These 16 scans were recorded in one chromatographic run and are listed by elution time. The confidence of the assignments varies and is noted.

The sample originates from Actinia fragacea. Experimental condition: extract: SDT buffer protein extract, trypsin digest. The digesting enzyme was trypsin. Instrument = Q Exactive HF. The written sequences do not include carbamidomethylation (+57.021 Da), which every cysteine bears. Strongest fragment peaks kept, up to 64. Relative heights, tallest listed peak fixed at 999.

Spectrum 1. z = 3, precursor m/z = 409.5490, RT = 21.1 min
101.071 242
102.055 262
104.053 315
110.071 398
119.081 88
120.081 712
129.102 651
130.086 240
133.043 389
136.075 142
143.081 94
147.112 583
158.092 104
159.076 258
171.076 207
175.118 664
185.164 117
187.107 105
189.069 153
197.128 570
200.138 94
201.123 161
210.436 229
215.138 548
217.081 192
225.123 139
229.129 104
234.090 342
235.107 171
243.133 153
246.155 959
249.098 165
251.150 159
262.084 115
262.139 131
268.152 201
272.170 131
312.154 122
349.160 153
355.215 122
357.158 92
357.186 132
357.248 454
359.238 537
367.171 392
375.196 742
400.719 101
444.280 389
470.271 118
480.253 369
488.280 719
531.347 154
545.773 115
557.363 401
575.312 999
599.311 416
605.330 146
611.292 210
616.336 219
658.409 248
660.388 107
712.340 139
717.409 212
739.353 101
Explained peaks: 101.071 (Imm-Q), 102.055 (Imm-E), 104.053 (Imm-M), 110.071 (Imm-H), 158.092 (y1-NH3), 175.118 (y1), 229.129 (y2-NH3), 246.155 (y2), 349.160 (b3-H2O), 357.186 (y3-H2O), 367.171 (b3), 375.196 (y3), 470.271 (y4-H2O), 480.253 (b4), 488.280 (y4), 599.311 (y5-NH3), 611.292 (b5), 616.336 (y5), 739.353 (b6)
Best candidate: TQHLMQIEAR, 99%
Intensity explained: 36% | Backbone bonds with an ion: 7 of 9 | Source protein: Protocadherin-like protein (LOC116305383, A0A6P8IZC5)

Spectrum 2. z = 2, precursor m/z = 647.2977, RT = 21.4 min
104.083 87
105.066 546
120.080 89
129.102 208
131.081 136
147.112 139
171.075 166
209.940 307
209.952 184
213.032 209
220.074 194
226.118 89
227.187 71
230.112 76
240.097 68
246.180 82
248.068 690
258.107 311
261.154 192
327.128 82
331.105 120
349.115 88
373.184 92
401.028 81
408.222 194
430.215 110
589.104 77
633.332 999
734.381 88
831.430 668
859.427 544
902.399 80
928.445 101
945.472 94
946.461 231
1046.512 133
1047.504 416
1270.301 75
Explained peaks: 120.080 (Imm-F), 129.102 (y1-H2O), 147.112 (y1), 220.074 (a2), 226.118 (internal PQ), 248.068 (b2), 261.154 (y3), 331.105 (b3-H2O), 349.115 (b3), 373.184 (internal PQF), 408.222 (y4), 633.332 (y6), 734.381 (y7), 831.430 (y8), 928.445 (y9-NH3), 945.472 (y9), 1046.512 (y10)
Best candidate: SCTNPTPQFGGK, 99%
Intensity explained: 51% | Backbone bonds with an ion: 8 of 11 | Source protein: Uncharacterized protein LOC116293538 isoform X1 (LOC116293538, A0A6P8HKE0)

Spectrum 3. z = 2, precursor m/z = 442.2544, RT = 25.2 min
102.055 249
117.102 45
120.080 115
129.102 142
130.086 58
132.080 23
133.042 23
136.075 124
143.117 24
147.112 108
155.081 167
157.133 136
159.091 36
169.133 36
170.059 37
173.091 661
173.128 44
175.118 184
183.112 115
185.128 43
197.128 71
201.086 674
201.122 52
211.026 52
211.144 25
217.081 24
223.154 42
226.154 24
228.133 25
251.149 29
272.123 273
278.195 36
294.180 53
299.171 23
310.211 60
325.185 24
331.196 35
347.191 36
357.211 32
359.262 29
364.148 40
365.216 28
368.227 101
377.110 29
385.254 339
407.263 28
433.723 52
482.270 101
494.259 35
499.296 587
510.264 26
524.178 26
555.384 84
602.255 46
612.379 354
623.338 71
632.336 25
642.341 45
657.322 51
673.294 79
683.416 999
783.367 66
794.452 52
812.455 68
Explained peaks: 102.055 (a1), 169.133 (internal VP-CO), 173.091 (a2), 175.118 (y1), 197.128 (internal VP), 201.086 (b2), 272.123 (b3), 325.185 (internal VPQ), 612.379 (y5), 683.416 (y6)
Best candidate: EAAVPQLR, 15%; PSSLNIPR, 10%; AEAVPQLR, 10%

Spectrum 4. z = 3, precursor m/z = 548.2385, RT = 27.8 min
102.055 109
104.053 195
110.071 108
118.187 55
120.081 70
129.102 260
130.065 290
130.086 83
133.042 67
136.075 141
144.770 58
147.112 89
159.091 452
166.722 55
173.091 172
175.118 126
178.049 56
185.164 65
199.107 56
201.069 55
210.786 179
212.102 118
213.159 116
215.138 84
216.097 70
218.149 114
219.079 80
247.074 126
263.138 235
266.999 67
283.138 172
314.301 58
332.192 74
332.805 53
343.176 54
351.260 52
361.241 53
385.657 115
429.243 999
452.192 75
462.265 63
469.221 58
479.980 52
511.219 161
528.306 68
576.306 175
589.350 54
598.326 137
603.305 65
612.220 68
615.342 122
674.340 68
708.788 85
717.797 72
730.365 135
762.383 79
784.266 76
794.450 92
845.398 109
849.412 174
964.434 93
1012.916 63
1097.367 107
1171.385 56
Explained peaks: 129.102 (y1-H2O), 130.086 (y1-NH3), 133.042 (Imm-C(cam)), 136.075 (Imm-Y), 147.112 (y1), 159.091 (Imm-W), 218.149 (y2), 283.138 (internal PNA), 332.192 (y3), 429.243 (y4), 452.192 (b3), 528.306 (y5), 598.326 (y6-NH3), 612.220 (b4), 615.342 (y6), 730.365 (y7), 845.398 (y8), 1097.367 (b8-H2O)
Best candidate: KYCCWDDSVPNAK, 99%
Intensity explained: 43% | Backbone bonds with an ion: 10 of 12

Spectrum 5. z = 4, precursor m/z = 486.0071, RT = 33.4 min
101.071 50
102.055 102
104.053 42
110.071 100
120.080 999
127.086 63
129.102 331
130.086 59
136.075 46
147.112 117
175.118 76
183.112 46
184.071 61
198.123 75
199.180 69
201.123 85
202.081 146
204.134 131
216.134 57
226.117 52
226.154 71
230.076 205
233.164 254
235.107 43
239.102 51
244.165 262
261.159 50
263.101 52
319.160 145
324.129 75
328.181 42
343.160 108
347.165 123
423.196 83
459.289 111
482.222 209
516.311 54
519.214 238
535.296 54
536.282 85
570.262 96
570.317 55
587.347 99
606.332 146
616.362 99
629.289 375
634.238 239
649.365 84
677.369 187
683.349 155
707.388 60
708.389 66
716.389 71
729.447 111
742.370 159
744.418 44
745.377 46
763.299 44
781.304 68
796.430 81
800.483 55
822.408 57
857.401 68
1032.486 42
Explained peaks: 101.071 (Imm-Q), 102.055 (Imm-E), 110.071 (Imm-H), 120.080 (Imm-F), 129.102 (y1-H2O), 130.086 (y1-NH3), 147.112 (y1), 226.154 (y2-H2O), 233.164 (a2), 244.165 (y2), 261.159 (b2), 324.129 (internal GEH), 423.196 (internal GEHV), 459.289 (y4), 570.317 (y5-NH3), 587.347 (y5), 683.349 (b6), 716.389 (y6), 796.430 (b7), 1032.486 (y9)
Best candidate: LFGEHVLLSNDEQSKPK, 99%
Intensity explained: 42% | Backbone bonds with an ion: 9 of 16 | Source protein: FK506-binding protein 5-like (LOC116290839, A0A6P8HFQ2)

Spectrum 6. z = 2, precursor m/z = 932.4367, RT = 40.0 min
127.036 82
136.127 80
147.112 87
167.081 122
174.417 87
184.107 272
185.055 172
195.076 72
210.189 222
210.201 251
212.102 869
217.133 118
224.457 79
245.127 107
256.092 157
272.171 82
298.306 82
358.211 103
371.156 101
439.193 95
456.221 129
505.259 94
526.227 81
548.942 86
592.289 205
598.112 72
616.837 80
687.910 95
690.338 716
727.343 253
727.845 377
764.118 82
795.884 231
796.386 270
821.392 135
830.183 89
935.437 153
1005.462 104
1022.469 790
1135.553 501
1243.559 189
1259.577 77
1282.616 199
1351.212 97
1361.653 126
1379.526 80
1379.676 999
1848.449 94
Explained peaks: 147.112 (y1), 184.107 (internal PN-CO), 185.055 (b2-H2O), 212.102 (internal PN), 217.133 (internal PF-CO), 245.127 (internal PF), 256.092 (b3-H2O), 358.211 (internal PFL), 371.156 (b4), 456.221 (internal PNPF), 505.259 (y4), 592.289 (y5), 690.338 (y12^2+), 795.884 (y14^2+), 796.386 (y14^2+ isotope), 821.392 (y7), 935.437 (y8), 1022.469 (y9), 1135.553 (y10), 1282.616 (y11), 1361.653 (y12-H2O), 1379.676 (y12)
Best candidate: DSAPNPFLSNTQSEQTK, 99%
Intensity explained: 68% | Backbone bonds with an ion: 11 of 16 | Source protein: Epsin-2-like (LOC116299297, A0A6P8ICZ3)

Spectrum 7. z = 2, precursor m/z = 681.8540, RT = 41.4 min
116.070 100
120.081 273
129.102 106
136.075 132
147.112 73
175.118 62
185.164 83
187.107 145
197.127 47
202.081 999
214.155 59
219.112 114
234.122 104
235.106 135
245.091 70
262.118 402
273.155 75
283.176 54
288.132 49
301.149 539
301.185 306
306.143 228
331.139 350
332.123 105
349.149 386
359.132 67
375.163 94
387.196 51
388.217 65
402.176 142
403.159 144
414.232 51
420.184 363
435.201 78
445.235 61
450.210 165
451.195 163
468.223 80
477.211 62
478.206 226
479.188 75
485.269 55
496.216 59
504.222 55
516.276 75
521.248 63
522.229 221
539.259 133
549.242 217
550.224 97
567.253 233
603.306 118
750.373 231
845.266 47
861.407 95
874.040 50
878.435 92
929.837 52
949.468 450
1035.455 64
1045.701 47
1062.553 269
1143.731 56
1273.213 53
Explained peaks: 120.081 (Imm-F), 129.102 (y1-H2O), 147.112 (y1), 187.107 (y2-NH3), 202.081 (b2), 235.106 (internal FS), 273.155 (a3), 283.176 (y3-H2O), 288.132 (internal FSA-H2O), 301.149 (b3), 301.185 (y3), 306.143 (internal FSA), 388.217 (y4), 414.232 (b4), 445.235 (y5), 485.269 (b5), 516.276 (y6), 603.306 (y7), 750.373 (y8), 861.407 (y9-NH3), 878.435 (y9), 949.468 (y10), 1062.553 (y11)
Best candidate: SNVLAQFSAGSPGK, 99%
Intensity explained: 47% | Backbone bonds with an ion: 11 of 13 | Source protein: protein disulfide-isomerase (LOC116305384, A0A6P8IV09)

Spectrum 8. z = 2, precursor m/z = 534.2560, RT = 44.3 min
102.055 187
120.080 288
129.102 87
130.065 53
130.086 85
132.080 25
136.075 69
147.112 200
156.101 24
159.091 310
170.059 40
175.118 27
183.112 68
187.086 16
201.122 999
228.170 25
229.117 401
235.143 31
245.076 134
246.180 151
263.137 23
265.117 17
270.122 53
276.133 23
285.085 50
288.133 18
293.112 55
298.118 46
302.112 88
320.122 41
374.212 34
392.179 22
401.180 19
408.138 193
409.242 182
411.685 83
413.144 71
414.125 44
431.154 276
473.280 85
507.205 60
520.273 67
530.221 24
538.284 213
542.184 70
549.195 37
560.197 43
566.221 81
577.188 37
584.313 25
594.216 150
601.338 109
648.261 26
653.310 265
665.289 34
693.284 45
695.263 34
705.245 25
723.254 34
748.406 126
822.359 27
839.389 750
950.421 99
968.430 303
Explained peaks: 102.055 (Imm-E), 129.102 (y1-H2O), 130.086 (y1-NH3), 136.075 (Imm-Y), 147.112 (y1), 159.091 (Imm-W), 201.122 (a2), 228.170 (y2-H2O), 229.117 (b2), 235.143 (internal YV-CO), 245.076 (internal DE), 246.180 (y2), 263.137 (internal YV), 265.117 (internal EY-CO), 293.112 (internal EY), 302.112 (internal WD), 392.179 (internal EYV), 408.138 (internal DEY), 409.242 (y3), 411.685 (y6-NH3^2+), 413.144 (internal EWD-H2O), 431.154 (internal EWD), 507.205 (internal DEYV), 520.273 (y4-H2O), 530.221 (b4), 538.284 (y4), 560.197 (internal EWDE), 594.216 (internal WDEY), 653.310 (y5), 822.359 (y6-NH3), 839.389 (y6), 950.421 (y7-H2O), 968.430 (y7)
Best candidate: VEWDEYVK, 99%
Intensity explained: 78% | Backbone bonds with an ion: 7 of 7 | Source protein: Reticulocalbin-3 (LOC116294961, A0A6P8HQ76)

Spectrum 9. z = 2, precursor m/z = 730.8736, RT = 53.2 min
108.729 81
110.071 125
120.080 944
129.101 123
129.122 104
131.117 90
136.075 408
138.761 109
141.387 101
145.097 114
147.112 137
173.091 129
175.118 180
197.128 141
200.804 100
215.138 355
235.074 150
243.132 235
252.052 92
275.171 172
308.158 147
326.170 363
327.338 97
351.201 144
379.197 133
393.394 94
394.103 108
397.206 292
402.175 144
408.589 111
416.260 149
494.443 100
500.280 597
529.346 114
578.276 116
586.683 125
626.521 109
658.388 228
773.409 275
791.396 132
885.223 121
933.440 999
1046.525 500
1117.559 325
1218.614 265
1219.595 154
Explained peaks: 145.097 (internal TA-CO), 173.091 (internal TA), 175.118 (y1), 215.138 (a2), 243.132 (b2), 326.170 (b3-H2O), 397.206 (b4-H2O), 416.260 (y3), 529.346 (y4), 658.388 (y5), 773.409 (y6), 933.440 (y7), 1046.525 (y8), 1117.559 (y9), 1218.614 (y10)
Best candidate: ELTAICDELIQR, 99%
Intensity explained: 46% | Backbone bonds with an ion: 9 of 11 | Source protein: Transforming acidic coiled-coil-containing protein 3-like (LOC116291270, A0A6P8HD01)

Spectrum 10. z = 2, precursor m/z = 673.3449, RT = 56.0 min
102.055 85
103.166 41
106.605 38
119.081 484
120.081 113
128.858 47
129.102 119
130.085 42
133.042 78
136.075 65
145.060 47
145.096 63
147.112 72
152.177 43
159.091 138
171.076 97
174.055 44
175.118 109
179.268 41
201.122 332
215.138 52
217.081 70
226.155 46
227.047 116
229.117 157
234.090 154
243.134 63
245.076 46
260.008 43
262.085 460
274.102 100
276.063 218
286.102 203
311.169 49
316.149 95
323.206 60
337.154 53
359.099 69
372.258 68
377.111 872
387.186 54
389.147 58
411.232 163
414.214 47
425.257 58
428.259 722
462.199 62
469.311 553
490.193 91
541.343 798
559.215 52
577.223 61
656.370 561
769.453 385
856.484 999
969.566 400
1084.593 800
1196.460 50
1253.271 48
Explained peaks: 133.042 (Imm-C(cam)), 175.118 (y1), 201.122 (internal LS), 229.117 (internal DL), 234.090 (a2), 262.085 (b2), 276.063 (internal CD), 316.149 (internal DLS), 359.099 (b3-H2O), 377.111 (b3), 389.147 (internal CDL), 411.232 (y4-NH3), 428.259 (y4), 462.199 (a4), 490.193 (b4), 541.343 (y5), 559.215 (b5-H2O), 577.223 (b5), 656.370 (y6), 769.453 (y7), 856.484 (y8), 969.566 (y9), 1084.593 (y10)
Best candidate: TCDLSLDIPGVR, 99%
Intensity explained: 70% | Backbone bonds with an ion: 8 of 11 | Source protein: Filamin-A-like (LOC116305872, A0A6P8IWE9)

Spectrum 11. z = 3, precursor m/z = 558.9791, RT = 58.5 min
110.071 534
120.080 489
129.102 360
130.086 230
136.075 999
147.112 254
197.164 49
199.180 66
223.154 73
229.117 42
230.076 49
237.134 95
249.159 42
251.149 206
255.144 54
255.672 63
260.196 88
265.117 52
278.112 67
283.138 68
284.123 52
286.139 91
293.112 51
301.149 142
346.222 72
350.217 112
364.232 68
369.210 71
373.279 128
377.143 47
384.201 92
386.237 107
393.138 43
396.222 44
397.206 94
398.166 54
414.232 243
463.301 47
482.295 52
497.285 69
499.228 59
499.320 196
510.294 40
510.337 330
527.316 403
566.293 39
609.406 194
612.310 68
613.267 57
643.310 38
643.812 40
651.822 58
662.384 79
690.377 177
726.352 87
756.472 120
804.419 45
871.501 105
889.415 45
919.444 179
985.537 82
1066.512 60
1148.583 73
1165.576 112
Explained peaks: 110.071 (Imm-H), 120.080 (Imm-F), 129.102 (y1-H2O), 130.086 (y1-NH3), 136.075 (Imm-Y), 147.112 (y1), 223.154 (internal HL-CO), 229.117 (internal DI), 230.076 (internal ND), 237.134 (internal VH), 251.149 (internal HL), 255.672 (y4^2+), 260.196 (y2), 278.112 (internal YN), 283.138 (b3-H2O), 284.123 (b3-NH3), 286.139 (internal GDI), 301.149 (b3), 350.217 (internal VHL), 364.232 (internal HLI), 373.279 (y3), 377.143 (internal NDF), 384.201 (internal FVH), 386.237 (a4), 393.138 (internal YND), 396.222 (b4-H2O), 397.206 (b4-NH3), 414.232 (b4), 463.301 (internal VHLI), 497.285 (internal FVHL), 499.228 (internal DFVH), 499.320 (a5), 510.294 (b5-NH3), 510.337 (y4), 527.316 (b5), 566.293 (y9-NH3^2+), 609.406 (y5), 643.310 (b11-NH3^2+), 643.812 (b11-NH3^2+ isotope), 651.822 (b11^2+), 662.384 (a6), 690.377 (b6), 756.472 (y6), 804.419 (b7), 871.501 (y7), 919.444 (b8), 985.537 (y8), 1066.512 (b9), 1165.576 (b10)
Best candidate: KGDILYNDFVHLIK, 99%
Intensity explained: 89% | Backbone bonds with an ion: 11 of 13 | Source protein: Myosin regulatory light polypeptide 9-like (LOC116288977, A0A6P8H882)

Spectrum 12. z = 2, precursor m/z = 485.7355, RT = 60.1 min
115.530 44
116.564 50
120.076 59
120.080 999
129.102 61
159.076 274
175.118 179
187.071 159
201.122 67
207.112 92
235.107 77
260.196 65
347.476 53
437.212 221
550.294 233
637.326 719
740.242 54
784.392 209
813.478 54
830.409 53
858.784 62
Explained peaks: 120.080 (Imm-F), 159.076 (a2), 175.118 (y1), 187.071 (b2), 201.122 (internal SL), 207.112 (internal FS-CO), 235.107 (internal FS), 437.212 (y3), 550.294 (y4), 637.326 (y5), 784.392 (y6)
Best candidate: DAFSLFDR, 99%
Intensity explained: 85% | Backbone bonds with an ion: 5 of 7 | Source protein: Myosin light chain 3, skeletal muscle isoform-like (LOC116306322, A0A6P8IYH4)

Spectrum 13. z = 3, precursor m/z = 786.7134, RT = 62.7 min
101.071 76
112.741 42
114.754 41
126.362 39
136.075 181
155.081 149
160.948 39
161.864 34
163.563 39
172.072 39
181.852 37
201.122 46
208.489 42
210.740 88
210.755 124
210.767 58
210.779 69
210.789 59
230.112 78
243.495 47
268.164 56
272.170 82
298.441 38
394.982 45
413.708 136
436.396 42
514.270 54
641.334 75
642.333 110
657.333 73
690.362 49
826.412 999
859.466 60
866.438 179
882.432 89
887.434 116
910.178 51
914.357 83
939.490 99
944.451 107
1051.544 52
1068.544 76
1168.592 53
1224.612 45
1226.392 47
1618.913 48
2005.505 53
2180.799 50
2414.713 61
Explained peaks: 101.071 (Imm-Q), 136.075 (Imm-Y), 172.072 (internal NG), 230.112 (internal TQ), 272.170 (y2), 413.708 (y8^2+), 514.270 (y5), 641.334 (y12^2+), 642.333 (y6), 826.412 (y8), 914.357 (b8), 939.490 (y9), 1168.592 (y11)
Best candidate: MNGYYDVAYITQIPSQAGNPR, 90%
Intensity explained: 47% | Backbone bonds with an ion: 8 of 20 | Source protein: LOW QUALITY PROTEIN: scavenger receptor cysteine-rich domain superfamily protein-like (LOC116287676, A0A6P8H440)

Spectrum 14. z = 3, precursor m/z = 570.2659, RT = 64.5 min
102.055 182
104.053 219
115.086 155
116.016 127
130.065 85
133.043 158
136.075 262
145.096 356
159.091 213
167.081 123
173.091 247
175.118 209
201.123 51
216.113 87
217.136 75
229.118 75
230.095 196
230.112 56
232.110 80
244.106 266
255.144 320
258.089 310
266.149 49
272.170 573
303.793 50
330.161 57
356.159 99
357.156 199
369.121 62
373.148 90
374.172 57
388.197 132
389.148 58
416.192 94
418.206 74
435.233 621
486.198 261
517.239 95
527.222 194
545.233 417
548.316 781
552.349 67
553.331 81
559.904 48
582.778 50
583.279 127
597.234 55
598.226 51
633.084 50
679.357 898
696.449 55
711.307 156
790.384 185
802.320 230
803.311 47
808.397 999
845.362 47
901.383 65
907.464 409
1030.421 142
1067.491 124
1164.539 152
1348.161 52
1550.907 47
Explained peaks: 102.055 (Imm-E), 104.053 (Imm-M), 133.043 (Imm-C(cam)), 136.075 (Imm-Y), 145.096 (a2), 159.091 (Imm-W), 173.091 (b2), 175.118 (y1), 201.123 (internal VE-CO), 216.113 (internal GW-CO), 229.118 (internal VE), 230.095 (internal PC-CO), 230.112 (b3), 244.106 (internal GW), 255.144 (y2-NH3), 258.089 (internal PC), 266.149 (y4-NH3^2+), 272.170 (y2), 356.159 (internal EML-H2O), 357.156 (internal PCV), 373.148 (internal GWE), 374.172 (internal EML), 388.197 (a4), 389.148 (internal CVE), 416.192 (b4), 418.206 (y3-NH3), 435.233 (y3), 486.198 (internal EPCV), 517.239 (a5), 527.222 (b5-H2O), 545.233 (b5), 548.316 (y4), 582.778 (y9^2+), 679.357 (y5), 790.384 (y6-H2O), 802.320 (b7), 808.397 (y6), 901.383 (b8), 907.464 (y7), 1030.421 (b9), 1067.491 (y8), 1164.539 (y9)
Best candidate: TAGWEPCVEMLYPR, 99%
Intensity explained: 86% | Backbone bonds with an ion: 12 of 13

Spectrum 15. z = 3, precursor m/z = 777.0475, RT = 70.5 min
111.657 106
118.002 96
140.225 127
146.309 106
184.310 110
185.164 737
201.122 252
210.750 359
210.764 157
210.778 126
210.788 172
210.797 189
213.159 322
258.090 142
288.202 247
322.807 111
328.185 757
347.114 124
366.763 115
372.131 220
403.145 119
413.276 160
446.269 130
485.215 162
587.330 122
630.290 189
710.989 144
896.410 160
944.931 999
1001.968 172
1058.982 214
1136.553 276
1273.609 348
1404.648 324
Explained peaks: 185.164 (a2), 213.159 (b2), 258.090 (internal PC), 288.202 (y2), 328.185 (b3), 372.131 (internal PCN), 485.215 (internal IPCN), 896.410 (y14^2+), 944.931 (y15^2+), 1058.982 (y17^2+), 1136.553 (y9), 1273.609 (y10), 1404.648 (y11)
Best candidate: IVDIPCNIMHTDNFLEEIR, 90%
Intensity explained: 61% | Backbone bonds with an ion: 8 of 18 | Source protein: Probable aminopeptidase NPEPL1 (LOC116306163, A0A6P8IY42)

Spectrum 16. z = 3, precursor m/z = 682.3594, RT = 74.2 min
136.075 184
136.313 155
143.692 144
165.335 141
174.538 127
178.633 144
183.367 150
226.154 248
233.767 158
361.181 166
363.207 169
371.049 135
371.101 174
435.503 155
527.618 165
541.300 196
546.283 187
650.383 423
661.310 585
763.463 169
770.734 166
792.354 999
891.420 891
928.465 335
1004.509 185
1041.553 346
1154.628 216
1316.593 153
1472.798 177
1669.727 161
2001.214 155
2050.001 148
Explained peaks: 136.075 (Imm-Y), 226.154 (internal PK), 546.283 (y4), 650.383 (internal PKPVDL), 661.310 (y5), 792.354 (y6), 891.420 (y7), 928.465 (b8), 1004.509 (y8), 1041.553 (b9), 1154.628 (b10)
Best candidate: YDLPKPVDLIVMDELER, 90%
Intensity explained: 58% | Backbone bonds with an ion: 6 of 16 | Source protein: Supervillin-like isoform X1 (LOC116289420, A0A6P8H731)